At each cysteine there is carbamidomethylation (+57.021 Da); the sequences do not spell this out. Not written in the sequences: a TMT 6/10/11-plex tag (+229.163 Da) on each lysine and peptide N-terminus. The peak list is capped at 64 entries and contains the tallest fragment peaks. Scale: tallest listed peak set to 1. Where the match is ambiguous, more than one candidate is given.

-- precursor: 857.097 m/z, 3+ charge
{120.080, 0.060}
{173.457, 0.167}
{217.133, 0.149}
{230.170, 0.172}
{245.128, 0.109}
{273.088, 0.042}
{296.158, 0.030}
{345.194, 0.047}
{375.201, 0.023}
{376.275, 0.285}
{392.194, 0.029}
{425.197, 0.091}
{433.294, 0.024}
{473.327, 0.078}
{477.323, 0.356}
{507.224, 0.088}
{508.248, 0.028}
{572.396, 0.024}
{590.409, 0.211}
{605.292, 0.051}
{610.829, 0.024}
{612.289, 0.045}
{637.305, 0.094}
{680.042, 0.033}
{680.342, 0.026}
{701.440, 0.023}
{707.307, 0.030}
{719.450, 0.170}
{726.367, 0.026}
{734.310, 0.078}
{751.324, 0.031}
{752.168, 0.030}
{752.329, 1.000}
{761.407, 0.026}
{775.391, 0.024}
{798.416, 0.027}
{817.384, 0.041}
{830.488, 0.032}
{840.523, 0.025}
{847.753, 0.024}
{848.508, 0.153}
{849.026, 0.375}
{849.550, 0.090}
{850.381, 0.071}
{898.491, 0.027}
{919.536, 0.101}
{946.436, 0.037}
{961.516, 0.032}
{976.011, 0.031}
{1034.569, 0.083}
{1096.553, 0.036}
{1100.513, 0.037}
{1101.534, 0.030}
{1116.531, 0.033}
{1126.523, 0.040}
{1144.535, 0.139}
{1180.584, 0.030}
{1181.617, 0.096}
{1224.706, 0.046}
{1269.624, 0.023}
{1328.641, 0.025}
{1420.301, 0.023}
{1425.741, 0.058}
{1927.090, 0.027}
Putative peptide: DYEDPPPTPFFDAEELTK - 99%
Modifications: only the fixed ones
Elemental formula: C113[13C]8H175N21[15N]2O38
Calculated monoisotopic mass: 2568.2677 Da
Share of listed intensity explained: 67%
Measured neutral mass: 2568.269 Da
Fragment assignments:
| m/z | ion |
|---|---|
| 120.080 | imm F |
| 217.133 | internal PF-CO |
| 230.170 | whole tag |
| 245.128 | internal PF |
| 296.158 | internal PPT |
| 345.194 | b1+ |
| 376.275 | y1+ |
| 392.194 | internal PFF |
| 477.323 | y2+ |
| 507.224 | internal PFFD |
| 572.396 | y3-H2O+ |
| 590.409 | y3+ |
| 637.305 | b3+ |
| 701.440 | y4-H2O+ |
| 707.307 | internal PFFDAE |
| 719.450 | y4+ |
| 734.310 | b4-H2O+ |
| 752.329 | b4+ |
| 830.488 | y5-H2O+ |
| 848.508 | y5+ |
| 919.536 | y6+ |
| 946.436 | b6+ |
| 1034.569 | y7+ |
| 1126.523 | b8-H2O+ |
| 1144.535 | b8+ |
| 1181.617 | y8+ |
| 1425.741 | y10+ |

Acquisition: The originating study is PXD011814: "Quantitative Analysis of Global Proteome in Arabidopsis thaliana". Organism of origin: Arabidopsis thaliana. Sample conditions: material: seedling. Enzyme: trypsin. Instrument: Q Exactive; fragmentation: HCD.